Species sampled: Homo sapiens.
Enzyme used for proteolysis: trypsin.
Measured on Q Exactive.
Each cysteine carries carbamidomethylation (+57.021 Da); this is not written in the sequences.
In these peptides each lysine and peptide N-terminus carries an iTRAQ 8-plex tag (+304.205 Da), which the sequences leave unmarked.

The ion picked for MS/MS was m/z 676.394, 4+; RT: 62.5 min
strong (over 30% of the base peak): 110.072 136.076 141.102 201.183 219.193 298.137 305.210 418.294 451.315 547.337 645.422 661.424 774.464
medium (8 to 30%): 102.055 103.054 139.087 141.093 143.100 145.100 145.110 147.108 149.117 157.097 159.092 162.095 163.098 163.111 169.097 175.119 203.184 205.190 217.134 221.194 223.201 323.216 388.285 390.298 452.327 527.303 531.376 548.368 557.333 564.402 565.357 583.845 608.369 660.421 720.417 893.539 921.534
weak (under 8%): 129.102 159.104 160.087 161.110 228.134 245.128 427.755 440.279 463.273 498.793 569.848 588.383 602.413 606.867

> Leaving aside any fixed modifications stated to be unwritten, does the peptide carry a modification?
No modification to report.

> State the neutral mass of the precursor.
The m/z less the proton mass (1.00728), all multiplied by 4, is 2701.547 Da.

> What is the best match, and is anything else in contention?
IEINFPAEYPFKPPK
Match confidence: secure

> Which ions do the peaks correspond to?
{"imm E": 102.055, "imm Y": 136.076, "PAE internal": 298.137, "intact tag": 305.210, "y3^2+": 323.216, "a1": 390.298, "b1": 418.294, "y1": 451.315, "b2": 547.337, "y2": 548.368, "y3": 645.422, "b3": 660.421, "y6^2+": 661.424, "b4": 774.464, "a5": 893.539, "b5": 921.534}

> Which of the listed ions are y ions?
y1, y2, y3 and y6.